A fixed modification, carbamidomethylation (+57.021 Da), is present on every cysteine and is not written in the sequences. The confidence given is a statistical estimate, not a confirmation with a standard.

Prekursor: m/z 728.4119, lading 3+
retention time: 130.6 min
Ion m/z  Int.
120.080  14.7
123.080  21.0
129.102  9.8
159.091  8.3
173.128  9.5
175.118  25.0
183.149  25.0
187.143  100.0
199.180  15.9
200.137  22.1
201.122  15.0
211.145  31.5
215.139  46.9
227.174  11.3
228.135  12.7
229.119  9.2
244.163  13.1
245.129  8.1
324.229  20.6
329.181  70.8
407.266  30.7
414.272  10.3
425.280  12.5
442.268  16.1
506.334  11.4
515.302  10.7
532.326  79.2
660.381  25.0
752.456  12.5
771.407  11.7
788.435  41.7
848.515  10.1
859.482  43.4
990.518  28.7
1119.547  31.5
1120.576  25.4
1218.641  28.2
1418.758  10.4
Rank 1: TINIPLLTVVEMAQQPFLR (secure, 99%)
Theoretical neutral mass: 2182.2184 Da | Precursor mass error: -2.1 ppm | Matched intensity: 84% | From protein: Lysosome membrane protein 2 (Scarb2, P27615) | Protein positions: 135-153 | Organism: Rattus norvegicus | Measured neutral mass: 2182.214 Da | Residues whose order the peaks leave open: T1-I2, P5-L7, T8-V9, P16-L18
What each peak is: {"120.080": "F immonium", "173.128": "int(TV-CO)", "175.118": "y1+", "183.149": "int(IP-CO)", "187.143": "a2+", "199.180": "int(LL-CO)", "200.137": "int(IN-CO)", "201.122": "int(TV)", "211.145": "int(IP)", "215.139": "b2+", "227.174": "int(LL)", "228.135": "int(IN)", "229.119": "int(VE)", "245.129": "int(PF)", "324.229": "int(IPL)", "329.181": "b3+", "414.272": "a4+", "442.268": "b4+", "515.302": "y4-NH3+", "532.326": "y4+", "660.381": "y5+", "771.407": "y6-NH3+", "788.435": "y6+", "848.515": "b8-H2O+", "859.482": "y7+", "990.518": "y8+", "1119.547": "y9+", "1218.641": "y10+", "1418.758": "y12+"}

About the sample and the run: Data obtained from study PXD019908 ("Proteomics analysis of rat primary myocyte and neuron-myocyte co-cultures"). The sample comes from Rattus norvegicus. Protease for the digest: trypsin. The instrument was Q Exactive.